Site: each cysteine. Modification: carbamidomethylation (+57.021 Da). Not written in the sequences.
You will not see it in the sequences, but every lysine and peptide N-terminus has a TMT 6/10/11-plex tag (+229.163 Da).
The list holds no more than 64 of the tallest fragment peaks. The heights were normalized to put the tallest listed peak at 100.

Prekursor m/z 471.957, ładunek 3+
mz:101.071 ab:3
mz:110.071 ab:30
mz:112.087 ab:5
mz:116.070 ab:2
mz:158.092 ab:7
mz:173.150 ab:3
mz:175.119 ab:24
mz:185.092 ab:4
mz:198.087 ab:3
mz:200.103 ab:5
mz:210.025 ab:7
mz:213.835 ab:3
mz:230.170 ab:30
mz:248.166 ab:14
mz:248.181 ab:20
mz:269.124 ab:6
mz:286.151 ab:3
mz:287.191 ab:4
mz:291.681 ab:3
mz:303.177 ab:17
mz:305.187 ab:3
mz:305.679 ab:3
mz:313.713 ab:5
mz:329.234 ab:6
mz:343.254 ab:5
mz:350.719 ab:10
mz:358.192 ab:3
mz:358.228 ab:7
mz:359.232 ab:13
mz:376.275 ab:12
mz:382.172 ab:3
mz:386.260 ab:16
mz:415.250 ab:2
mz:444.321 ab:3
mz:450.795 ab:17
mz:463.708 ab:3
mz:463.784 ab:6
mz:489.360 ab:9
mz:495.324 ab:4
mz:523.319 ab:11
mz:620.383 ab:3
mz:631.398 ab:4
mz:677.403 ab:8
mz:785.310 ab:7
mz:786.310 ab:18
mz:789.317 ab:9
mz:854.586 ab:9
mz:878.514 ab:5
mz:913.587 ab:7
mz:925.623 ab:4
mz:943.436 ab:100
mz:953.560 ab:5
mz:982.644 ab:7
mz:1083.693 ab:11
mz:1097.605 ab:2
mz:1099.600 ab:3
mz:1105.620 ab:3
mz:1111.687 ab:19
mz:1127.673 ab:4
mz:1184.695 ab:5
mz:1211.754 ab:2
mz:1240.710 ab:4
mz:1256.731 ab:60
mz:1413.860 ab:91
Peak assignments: 101.071: imm. Q, 112.087: imm. R-17, 158.092: y1-17, 175.119: y1, 230.170: intact tag, 286.151: y2-17, 287.191: b1, 303.177: y2, 854.586: b4, 925.623: b5, 982.644: b6, 1083.693: a7, 1111.687: b7, 1127.673: y8, 1413.860: prec
Interpretation: GPLKAGEQR (probable, 90%)
PTMs: only the fixed ones
Chemical formula: C56[13C]8H110N16[15N]2O17
Share of listed intensity explained: 33%

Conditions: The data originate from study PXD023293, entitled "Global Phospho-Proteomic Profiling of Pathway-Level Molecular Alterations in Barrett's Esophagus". Sample: Homo sapiens. The sample: material: esophageal biopsy; multiplexed: Barrett's esophagus, paired adjacent normal and non-Barrett's control biopsies. Digestion of the proteins employed trypsin. The instrument was Q Exactive HF-X. Fragment peaks have been charge-reduced to 1+ wherever their charge could be determined.